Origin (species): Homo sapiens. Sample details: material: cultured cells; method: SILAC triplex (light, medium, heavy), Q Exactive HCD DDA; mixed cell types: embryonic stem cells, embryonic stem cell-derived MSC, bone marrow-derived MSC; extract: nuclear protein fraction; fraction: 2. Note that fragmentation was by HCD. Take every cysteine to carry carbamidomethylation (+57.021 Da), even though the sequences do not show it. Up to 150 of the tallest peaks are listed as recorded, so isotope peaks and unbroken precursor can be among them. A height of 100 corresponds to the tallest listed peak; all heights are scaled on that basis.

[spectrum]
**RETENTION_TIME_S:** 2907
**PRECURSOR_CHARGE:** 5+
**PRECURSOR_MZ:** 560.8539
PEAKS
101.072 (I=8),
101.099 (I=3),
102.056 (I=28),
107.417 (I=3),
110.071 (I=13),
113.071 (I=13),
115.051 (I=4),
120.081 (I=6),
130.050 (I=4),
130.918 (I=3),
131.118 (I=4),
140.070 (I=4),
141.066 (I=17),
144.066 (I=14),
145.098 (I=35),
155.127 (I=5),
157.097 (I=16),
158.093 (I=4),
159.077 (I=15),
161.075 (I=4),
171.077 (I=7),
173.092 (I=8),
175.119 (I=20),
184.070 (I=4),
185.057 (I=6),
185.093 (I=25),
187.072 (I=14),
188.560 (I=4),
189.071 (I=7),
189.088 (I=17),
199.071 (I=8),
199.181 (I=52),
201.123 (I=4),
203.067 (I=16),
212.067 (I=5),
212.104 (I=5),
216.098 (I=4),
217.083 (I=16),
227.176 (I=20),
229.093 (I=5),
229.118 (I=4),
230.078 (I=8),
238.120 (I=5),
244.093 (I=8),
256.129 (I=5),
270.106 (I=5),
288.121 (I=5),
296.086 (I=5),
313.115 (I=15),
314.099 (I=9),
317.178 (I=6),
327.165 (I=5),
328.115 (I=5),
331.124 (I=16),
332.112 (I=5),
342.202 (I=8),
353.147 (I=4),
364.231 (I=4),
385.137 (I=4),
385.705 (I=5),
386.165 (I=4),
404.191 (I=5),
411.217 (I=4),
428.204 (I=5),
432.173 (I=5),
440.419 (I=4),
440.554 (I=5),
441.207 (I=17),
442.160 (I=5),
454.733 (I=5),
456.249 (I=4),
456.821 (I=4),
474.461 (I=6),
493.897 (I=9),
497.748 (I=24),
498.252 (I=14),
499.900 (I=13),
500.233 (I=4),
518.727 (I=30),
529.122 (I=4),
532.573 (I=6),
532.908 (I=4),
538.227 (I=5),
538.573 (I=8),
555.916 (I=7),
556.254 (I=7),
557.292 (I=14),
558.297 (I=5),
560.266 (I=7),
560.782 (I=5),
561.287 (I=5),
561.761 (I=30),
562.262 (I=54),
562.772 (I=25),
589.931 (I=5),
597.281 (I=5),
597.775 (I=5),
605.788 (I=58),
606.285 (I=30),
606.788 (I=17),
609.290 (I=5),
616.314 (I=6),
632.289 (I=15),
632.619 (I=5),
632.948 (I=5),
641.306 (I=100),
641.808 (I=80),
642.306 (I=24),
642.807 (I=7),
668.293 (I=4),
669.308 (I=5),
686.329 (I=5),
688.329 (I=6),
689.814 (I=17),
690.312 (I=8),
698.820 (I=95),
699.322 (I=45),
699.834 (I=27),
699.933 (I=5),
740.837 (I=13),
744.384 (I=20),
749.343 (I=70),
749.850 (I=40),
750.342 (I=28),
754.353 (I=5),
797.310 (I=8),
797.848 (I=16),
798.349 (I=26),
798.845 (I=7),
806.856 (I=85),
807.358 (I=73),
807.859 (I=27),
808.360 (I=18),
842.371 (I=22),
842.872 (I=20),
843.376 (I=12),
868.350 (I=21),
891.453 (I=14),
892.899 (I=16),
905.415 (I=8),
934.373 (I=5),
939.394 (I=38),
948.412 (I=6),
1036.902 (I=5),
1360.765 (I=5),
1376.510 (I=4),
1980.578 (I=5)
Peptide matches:
1) LLDNTESDQTADTDASESHHSTNRR [99%]
Modifications: none
Calculated monoisotopic mass: 2799.2292 Da
Share of listed intensity explained: 68%
Bond coverage: 16 of 24
Measured neutral mass: 2799.233 Da
Order not shown by the fragments: S7-Q9, S16-E17, S18-H19, S21-R24
Fragment matches:
175.119  y(1)
317.178  y(5)++
385.705  y(6)++
497.748  y(8)++
605.788  y(10)++
404.191  y(10)+++
641.306  y(11)++
698.820  y(12)++
749.343  y(13)++
499.900  y(13)+++
806.856  y(14)++
842.371  y(15)++
892.899  y(16)++
227.176  b(2)
342.202  b(3)
456.249  b(4)
557.292  b(5)
686.329  b(6)
158.093  y(1)-NH3
616.314  y(5)-NH3
597.281  y(10)-NH3++
689.814  y(12)-H2O++
740.837  y(13)-NH3++
797.848  y(14)-H2O++
798.349  y(14)-NH3++
948.412  y(17)-NH3++
669.308  b(6)-NH3
199.181  a(2)
141.066  AS-H2O internal
145.098  TA-CO internal
159.077  AS internal
171.077  ST-H2O internal
173.092  TA internal
185.057  SD-H2O internal
187.072  AD internal
189.088  ST internal
199.071  ES-H2O internal
201.123  LD-CO internal
203.067  SD internal
216.098  NT internal
217.083  ES internal
229.118  LD internal
230.078  DN internal
244.093  DQ internal
288.121  TAD internal
313.115  DNT-H2O internal
314.099  ESD-H2O internal
331.124  DNT internal
332.112  ESD internal
432.173  NTES internal
101.072  imm Q
102.056  imm E
110.071  imm H
498.252  y(8)++ 13C
500.233  y(13)+++ 13C
558.297  b(5) 13C
606.285  y(10)++ 13C
606.788  y(10)++ 13C2
641.808  y(11)++ 13C
642.306  y(11)++ 13C2
642.807  y(11)++ 13C3
690.312  y(12)-H2O++ 13C
699.322  y(12)++ 13C
749.850  y(13)++ 13C
798.845  y(14)-NH3++ 13C
807.358  y(14)++ 13C
807.859  y(14)++ 13C2
808.360  y(14)++ 13C3
842.872  y(15)++ 13C
843.376  y(15)++ 13C2